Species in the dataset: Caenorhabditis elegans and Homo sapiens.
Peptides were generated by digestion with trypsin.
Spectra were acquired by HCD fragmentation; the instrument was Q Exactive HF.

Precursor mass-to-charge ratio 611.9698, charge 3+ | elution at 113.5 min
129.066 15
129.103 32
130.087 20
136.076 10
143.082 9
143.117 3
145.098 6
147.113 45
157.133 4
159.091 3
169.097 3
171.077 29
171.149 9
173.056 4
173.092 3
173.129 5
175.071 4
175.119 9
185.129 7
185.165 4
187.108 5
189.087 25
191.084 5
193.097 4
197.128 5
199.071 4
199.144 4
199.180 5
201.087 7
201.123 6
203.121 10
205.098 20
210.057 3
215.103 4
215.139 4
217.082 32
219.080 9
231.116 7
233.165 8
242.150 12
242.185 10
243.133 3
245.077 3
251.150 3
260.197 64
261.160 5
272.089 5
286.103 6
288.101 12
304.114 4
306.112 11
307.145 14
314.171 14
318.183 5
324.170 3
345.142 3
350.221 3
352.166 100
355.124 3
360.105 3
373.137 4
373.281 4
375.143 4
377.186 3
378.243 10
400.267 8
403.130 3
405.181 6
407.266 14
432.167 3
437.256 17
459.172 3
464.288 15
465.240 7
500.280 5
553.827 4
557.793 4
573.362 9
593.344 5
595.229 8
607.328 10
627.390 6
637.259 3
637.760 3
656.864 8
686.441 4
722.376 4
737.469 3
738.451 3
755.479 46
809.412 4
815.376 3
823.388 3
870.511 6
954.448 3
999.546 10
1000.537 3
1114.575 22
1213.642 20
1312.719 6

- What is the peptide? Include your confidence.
  TDSSMVVDEDPLRELK - 98%

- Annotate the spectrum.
  147.113 -> y1+; 260.197 -> y2+; 755.479 -> y6+; 378.243 -> y6++; 870.511 -> y7+; 999.546 -> y8+; 500.280 -> y8++; 1114.575 -> y9+; 557.793 -> y9++; 1213.642 -> y10+; 607.328 -> y10++; 1312.719 -> y11+; 656.864 -> y11++; 722.376 -> y12++; 809.412 -> y14++; 217.082 -> b2+; 304.114 -> b3+; 129.103 -> y1-H2O+; 130.087 -> y1-NH3+; 242.185 -> y2-H2O+; 737.469 -> y6-H2O+; 738.451 -> y6-NH3+; 199.071 -> b2-H2O+; 286.103 -> b3-H2O+; 373.137 -> b4-H2O+; 189.087 -> a2+; 288.101 -> int. SSM-H2O; 306.112 -> int. SSM; 314.171 -> int. VVD; 360.105 -> int. DED; 405.181 -> int. SSMV; 459.172 -> int. VDED
Likely also present: AAVIHGSDLREM(+15.99)SEDQLAEIIK (4+, m/z 611.07): 143.082 -> b2+; 242.150 -> b3+; 373.281 -> y3+; 573.362 -> y5+; 686.441 -> y6+